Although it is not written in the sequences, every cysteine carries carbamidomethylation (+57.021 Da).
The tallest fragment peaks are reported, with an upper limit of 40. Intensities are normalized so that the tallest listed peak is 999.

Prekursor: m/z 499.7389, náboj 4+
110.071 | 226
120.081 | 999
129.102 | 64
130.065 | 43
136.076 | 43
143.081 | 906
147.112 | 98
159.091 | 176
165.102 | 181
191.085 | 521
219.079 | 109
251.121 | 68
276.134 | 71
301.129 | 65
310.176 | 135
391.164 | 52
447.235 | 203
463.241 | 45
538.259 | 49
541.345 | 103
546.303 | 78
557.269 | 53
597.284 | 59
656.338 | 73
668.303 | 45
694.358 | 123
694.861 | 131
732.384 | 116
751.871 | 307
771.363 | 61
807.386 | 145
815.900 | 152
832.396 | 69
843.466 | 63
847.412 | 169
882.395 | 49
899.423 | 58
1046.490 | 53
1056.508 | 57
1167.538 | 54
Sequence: SMFQDVRDAVDWVHYK
Match confidence: almost certain, 99%
PTMs: none
Formula: C90H130N24O26S
Error: -2.2 ppm
Intensity explained: 66%
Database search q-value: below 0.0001
Precursor neutral mass: 1994.926 Da
Assignments: 110.071 is immonium H, 120.081 is immonium F, 129.102 is y1-H2O+, 136.076 is immonium Y, 147.112 is y1+, 159.091 is immonium W, 191.085 is a2+, 219.079 is b2+, 276.134 is internal FQ, 301.129 is internal HY, 310.176 is y2+, 391.164 is internal FQD, 447.235 is y3+, 463.241 is y11+++, 546.303 is y4+, 694.358 is y11++, 694.861 is y11++ isotope, 732.384 is y5+, 751.871 is y12++, 807.386 is y13-NH3++, 815.900 is y13++, 847.412 is y6+

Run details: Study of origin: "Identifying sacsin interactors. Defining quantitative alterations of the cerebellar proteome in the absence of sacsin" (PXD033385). Species in the dataset: Homo sapiens and Mus musculus. Conditions of this sample: strain: C57BL/6; material: cerebellum; genotype: wild type; extract: whole tissue lysate (8 M urea); method: Orbitrap Exploris 480. Enzymatic digestion was performed using trypsin. Fragmentation method: HCD.